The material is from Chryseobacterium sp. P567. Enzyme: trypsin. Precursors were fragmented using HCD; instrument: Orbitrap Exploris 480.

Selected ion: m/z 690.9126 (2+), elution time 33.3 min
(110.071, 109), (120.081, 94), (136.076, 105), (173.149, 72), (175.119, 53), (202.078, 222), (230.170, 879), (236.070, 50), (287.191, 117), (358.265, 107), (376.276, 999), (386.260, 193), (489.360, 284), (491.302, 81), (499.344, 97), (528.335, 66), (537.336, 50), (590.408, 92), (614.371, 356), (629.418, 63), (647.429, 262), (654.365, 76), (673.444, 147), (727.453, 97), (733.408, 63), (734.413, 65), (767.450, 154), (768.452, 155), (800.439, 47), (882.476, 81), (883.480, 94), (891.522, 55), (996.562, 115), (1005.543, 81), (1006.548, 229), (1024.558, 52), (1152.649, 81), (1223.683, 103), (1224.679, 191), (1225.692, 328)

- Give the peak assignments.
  [(136.076, "Imm-Y"), (230.170, "whole tag"), (287.191, "b1"), (358.265, "a2"), (376.276, "y1"), (386.260, "b2"), (491.302, "y2"), (499.344, "b3"), (614.371, "b4"), (654.365, "y3"), (727.453, "b5"), (767.450, "y4"), (882.476, "y5"), (1005.543, "b7")]

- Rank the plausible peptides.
  [+229.1629]-GVIDLYDK[+229.1629] - 99%

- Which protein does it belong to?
  OmpA family protein (EU348_05920, A0A411DK54, Chryseobacterium indologenes), residues 333 to 340; number of other genes with the same peptide: 13.